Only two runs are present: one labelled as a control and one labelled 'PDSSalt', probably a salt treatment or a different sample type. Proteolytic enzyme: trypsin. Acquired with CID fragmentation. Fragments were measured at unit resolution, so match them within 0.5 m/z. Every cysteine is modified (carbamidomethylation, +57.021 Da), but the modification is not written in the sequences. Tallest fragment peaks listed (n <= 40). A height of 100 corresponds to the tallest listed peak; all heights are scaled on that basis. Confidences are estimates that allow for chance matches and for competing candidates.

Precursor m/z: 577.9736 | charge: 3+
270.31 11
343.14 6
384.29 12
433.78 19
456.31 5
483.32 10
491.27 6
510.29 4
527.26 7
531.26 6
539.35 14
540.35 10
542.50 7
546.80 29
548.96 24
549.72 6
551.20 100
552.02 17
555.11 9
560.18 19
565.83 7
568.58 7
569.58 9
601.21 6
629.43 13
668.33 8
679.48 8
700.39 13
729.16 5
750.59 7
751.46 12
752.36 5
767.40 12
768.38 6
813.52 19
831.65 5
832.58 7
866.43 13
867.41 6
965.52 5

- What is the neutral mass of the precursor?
  Neutral mass: 1730.899 Da; formula: (m/z − 1.00728) × 3.

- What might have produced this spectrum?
  HVVFGQVVDGYGVVEK, secure, 99%

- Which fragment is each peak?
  [(384.29, "b7++"), (433.78, "b8++ or y8++"), (456.31, "y4-H2O"), (483.32, "b4 or y9++"), (491.27, "b9++"), (531.26, "y5"), (668.33, "b6"), (679.48, "b13++"), (729.16, "b14++"), (751.46, "y7"), (752.36, "y7 M+1"), (767.40, "b7"), (768.38, "b7 M+1"), (866.43, "y8"), (867.41, "y8 M+1"), (965.52, "y9")]

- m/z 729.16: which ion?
  The peak at m/z 729.16 is assigned to b14++, which represents the first 14 residues (HVVFGQVVDGYGVV), charge 2+.

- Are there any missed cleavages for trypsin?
  No missed cleavages.